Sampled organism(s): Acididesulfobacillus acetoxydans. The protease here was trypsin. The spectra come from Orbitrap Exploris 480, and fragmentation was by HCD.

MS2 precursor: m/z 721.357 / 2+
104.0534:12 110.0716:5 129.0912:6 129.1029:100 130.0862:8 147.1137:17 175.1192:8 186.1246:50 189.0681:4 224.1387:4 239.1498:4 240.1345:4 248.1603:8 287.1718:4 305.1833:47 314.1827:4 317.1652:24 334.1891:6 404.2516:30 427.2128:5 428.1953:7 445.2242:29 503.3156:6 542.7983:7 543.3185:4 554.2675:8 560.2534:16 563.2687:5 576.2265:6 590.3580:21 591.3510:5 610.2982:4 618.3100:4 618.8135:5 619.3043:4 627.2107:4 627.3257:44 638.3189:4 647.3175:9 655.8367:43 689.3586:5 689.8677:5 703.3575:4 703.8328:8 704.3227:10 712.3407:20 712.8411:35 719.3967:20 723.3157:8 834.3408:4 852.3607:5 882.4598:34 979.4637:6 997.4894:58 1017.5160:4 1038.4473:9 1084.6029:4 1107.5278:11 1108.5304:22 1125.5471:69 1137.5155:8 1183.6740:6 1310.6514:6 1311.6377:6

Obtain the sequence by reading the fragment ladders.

The precursor sits at m/z 721.357 with charge 2+, so the neutral mass is 1440.699 Da.

The y ladder begins at 19.018 (water plus a proton) and is read from the C-terminus:
y1 147.1137: +128.0959 = K
y2 248.1603: +101.0466 = T
y3 305.1833: +57.0230 = G
y4 404.2516: +99.0683 = V
y5 503.3156: +99.0640 = V
y6 590.3580: +87.0424 = S
y7 719.3967: +129.0387 = E
y8 882.4598: +163.0631 = Y
y9 997.4894: +115.0296 = D
y10 1125.5471: +128.0577 = Q
y12 1310.6514: +185.1043 = a gap that could be G + K
The gap from the last y ion to the whole peptide (MH+) is 131.06, which corresponds to M

b series, N-terminal residue first, counted from a proton (1.007):
b2 189.0681: +188.0608 = a gap that could be G + M, or S + T
b3 317.1652: +128.0971 = K
b4 445.2242: +128.0590 = Q
b5 560.2534: +115.0292 = D
b6 723.3157: +163.0623 = Y
b7 852.3607: +129.0450 = E
b ion 1038.4473: +186.0866 = a gap that could be W, or S + V
b ion 1137.5155: +99.0682 = V
Interval from the last b ion to the full peptide (MH+ less H2O): 286.18 = a gap, not read here

b 189.0681 plus y 1310.6514 differs from the neutral mass plus two protons by 57.01 = G

The peptide that matches is MGKQDYESVVGTK, with a calculated mass of 1440.692 Da.

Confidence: firm
Fragment ions: imm. M at 104.0534, y1-H2O at 129.1029, y1-NH3 at 130.0862, y1 at 147.1137, int. GK at 186.1246, b2 at 189.0681, y2 at 248.1603, y3-H2O at 287.1718, y3 at 305.1833, int. GKQ at 314.1827, b3 at 317.1652, y4 at 404.2516, b4-H2O at 427.2128, b4-NH3 at 428.1953, b4 at 445.2242, y5 at 503.3156, y10-H2O²⁺ at 554.2675, b5 at 560.2534, y10²⁺ at 563.2687, y6 at 590.3580, y11-H2O²⁺ at 618.3100, y11-NH3²⁺ at 618.8135, y11²⁺ at 627.3257, y12-NH3²⁺ at 647.3175, y12²⁺ at 655.8367, precursor-H2O²⁺ at 712.3407, precursor-NH3²⁺ at 712.8411, y7 at 719.3967, b6 at 723.3157, b7-H2O at 834.3408, b7 at 852.3607, y8 at 882.4598, y9-H2O at 979.4637, y9 at 997.4894, b9 at 1038.4473, y10-H2O at 1107.5278, y10-NH3 at 1108.5304, y10 at 1125.5471, b10 at 1137.5155, y12 at 1310.6514